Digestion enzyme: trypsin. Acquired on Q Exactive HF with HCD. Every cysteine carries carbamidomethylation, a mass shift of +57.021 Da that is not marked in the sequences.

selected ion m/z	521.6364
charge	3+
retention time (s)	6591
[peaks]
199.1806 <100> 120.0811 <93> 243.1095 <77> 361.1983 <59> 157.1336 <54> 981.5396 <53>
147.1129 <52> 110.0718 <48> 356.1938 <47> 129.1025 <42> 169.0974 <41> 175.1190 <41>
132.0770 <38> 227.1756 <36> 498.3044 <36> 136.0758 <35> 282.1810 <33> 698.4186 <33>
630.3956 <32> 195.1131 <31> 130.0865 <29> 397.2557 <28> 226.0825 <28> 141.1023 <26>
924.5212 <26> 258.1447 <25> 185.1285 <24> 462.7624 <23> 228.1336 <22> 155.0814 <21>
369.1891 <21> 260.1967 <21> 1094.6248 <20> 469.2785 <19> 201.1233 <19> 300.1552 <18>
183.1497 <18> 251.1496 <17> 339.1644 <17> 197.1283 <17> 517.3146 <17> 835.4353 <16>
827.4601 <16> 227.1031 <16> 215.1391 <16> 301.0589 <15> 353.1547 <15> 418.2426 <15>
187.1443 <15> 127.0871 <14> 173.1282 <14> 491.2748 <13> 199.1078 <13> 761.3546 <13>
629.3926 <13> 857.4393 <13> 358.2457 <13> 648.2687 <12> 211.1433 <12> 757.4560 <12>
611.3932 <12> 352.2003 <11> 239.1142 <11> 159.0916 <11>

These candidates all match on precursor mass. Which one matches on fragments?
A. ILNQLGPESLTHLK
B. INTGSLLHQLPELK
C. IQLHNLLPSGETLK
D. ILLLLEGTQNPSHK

Answer: A
Matched b and y fragment ions: 14 for A, 3 for B, 2 for C and 2 for D.

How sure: 0.99
Assigned peaks:
a_2 199.1806
y_9 981.5396
y_1 147.1129
Imm-H 110.0718
LNQ internal 356.1938
y_1-H2O 129.1025
b_2 227.1756
y_4 498.3044
y_6 698.4186
y_1-NH3 130.0865
y_3 397.2557
y_8 924.5212
y_8 2+ 462.7624
y_2 260.1967
y_10 1094.6248
b_4 469.2785
y_7 827.4601
y_9 2+ 491.2748
y_5 611.3932
LTH internal 352.2003